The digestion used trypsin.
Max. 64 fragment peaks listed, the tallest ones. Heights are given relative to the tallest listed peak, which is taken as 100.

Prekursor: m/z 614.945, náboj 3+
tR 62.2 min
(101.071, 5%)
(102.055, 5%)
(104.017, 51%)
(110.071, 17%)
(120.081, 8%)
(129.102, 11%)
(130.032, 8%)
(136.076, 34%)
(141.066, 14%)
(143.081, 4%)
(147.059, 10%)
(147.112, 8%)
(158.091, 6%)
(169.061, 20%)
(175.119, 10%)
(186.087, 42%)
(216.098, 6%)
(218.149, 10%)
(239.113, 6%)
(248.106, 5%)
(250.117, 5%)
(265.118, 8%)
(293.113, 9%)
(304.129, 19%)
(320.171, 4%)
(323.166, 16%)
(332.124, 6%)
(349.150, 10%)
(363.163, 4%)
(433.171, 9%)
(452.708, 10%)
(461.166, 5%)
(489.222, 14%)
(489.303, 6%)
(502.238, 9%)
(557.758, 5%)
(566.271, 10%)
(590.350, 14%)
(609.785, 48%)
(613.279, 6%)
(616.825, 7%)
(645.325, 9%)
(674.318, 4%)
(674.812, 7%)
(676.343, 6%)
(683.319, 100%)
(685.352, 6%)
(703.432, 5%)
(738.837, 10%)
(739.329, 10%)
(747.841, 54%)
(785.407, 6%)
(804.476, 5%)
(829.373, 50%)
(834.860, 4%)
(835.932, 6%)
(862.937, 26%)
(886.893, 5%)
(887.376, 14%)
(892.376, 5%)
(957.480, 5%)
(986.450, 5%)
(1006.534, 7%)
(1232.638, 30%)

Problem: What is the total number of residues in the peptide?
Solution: 16 residues in total.

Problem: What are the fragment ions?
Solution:
y_12 2+ 683.319
y_13 2+ 747.841
y_14 2+ 829.373
y_11 2+ 609.785
b_2 186.087
immonium Y 136.076
b_2-NH3 169.061
y_5 2+ 323.166
y_4 489.222
y_8-NH3 887.376
y_13-H2O 2+ 738.837
y_13-NH3 2+ 739.329
y_1 175.119
y_8 2+ 452.708
b_3 349.150
y_10 2+ 566.271
int YE 293.113
y_5 645.325
y_9 2+ 502.238
int YE-CO 265.118
immonium F 120.081
y_12-NH3 2+ 674.812
a_2 158.091
b_3-NH3 332.124
int SQ 216.098
immonium Q 101.071
b_4-NH3 461.166
immonium E 102.055
y_10-NH3 2+ 557.758
y_9-NH3 986.450
int FSQ 363.163
y_12-H2O 2+ 674.318
b_15 2+ 834.860

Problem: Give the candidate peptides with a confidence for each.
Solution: ANYEFSQVSGDRPGC(cam)R - very high, 99%